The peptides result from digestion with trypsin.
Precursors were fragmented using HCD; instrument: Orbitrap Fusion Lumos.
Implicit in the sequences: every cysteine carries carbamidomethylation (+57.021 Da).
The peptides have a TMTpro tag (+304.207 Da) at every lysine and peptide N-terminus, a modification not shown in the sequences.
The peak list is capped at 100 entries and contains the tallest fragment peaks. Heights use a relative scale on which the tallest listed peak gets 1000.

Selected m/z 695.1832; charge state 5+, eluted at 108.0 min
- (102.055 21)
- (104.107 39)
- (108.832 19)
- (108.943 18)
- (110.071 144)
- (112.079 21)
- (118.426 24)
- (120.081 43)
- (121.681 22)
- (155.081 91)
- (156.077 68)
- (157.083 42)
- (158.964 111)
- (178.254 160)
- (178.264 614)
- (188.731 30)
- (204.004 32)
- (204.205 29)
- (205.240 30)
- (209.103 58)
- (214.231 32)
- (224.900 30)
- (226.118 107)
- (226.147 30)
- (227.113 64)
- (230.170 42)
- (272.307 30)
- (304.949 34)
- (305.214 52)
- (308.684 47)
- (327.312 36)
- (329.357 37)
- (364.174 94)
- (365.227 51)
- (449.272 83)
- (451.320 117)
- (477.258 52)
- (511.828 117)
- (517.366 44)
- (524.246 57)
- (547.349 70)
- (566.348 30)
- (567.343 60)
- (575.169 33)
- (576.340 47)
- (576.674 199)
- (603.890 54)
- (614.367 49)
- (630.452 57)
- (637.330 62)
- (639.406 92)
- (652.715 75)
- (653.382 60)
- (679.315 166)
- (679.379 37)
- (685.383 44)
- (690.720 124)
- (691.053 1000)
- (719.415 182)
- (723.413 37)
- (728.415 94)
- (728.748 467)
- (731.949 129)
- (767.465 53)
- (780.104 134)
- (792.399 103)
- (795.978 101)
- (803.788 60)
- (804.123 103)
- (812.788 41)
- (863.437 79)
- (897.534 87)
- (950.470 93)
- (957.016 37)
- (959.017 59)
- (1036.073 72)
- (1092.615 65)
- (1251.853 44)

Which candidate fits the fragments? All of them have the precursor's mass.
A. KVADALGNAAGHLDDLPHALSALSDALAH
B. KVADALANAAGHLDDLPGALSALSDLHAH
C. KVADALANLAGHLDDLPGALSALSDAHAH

B, namely KVADALANAAGHLDDLPGALSALSDLHAH.

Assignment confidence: 0.99
Interpreted peaks:
110.07,immonium H
155.08,int. PG
156.08,y1
209.10,y2-H2O
226.12,int. PGA
227.11,y2
305.21,cleaved tag
364.17,y3
477.26,y4
511.83,b4²⁺
547.35,b5²⁺
576.67,b12³⁺
603.89,b6²⁺
614.37,b13³⁺
639.41,b7²⁺
652.72,b14³⁺
679.32,y6
691.05,b15³⁺
728.75,b16³⁺
731.95,b9²⁺
767.47,b10²⁺
780.10,b18³⁺
792.40,y7
795.98,b11²⁺
803.79,b19³⁺
804.12,b19³⁺ M+1
863.44,y8
950.47,y9
1036.07,b15²⁺
1092.62,b16²⁺